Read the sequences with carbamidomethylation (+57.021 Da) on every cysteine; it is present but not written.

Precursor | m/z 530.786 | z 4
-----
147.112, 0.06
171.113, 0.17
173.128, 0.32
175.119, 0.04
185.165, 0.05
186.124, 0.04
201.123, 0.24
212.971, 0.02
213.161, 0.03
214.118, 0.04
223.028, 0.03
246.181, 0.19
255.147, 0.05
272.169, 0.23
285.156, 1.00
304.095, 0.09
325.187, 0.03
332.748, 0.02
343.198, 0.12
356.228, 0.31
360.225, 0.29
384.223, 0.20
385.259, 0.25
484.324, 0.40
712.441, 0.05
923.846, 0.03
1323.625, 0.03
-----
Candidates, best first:
1. SLAAESGYLTKDTADIVLPR: 90%
Explained intensity: 40%
Bonds covered: 7 of 19
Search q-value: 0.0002
Protein match: Large ribosomal subunit protein uL10 (rpl10p, A0A060HH77)
Residues: 257-276
Observed mass: 2119.115 Da
Order not fixed by the main ion series: S1-L2, E5-A14, D15-I16
Fragment annotation: 173.128 [a2], 175.119 [y1], 201.123 [b2], 255.147 [y2-NH3], 272.169 [y2], 325.187 [b4-H2O], 343.198 [b4], 385.259 [y3], 484.324 [y4], 712.441 [y6]

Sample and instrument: Taxon: Nitrososphaera viennensis EN76. The protease used was trypsin. MS/MS acquired on Q Exactive Plus. Charge deconvolution was applied to those fragments whose charge was readable.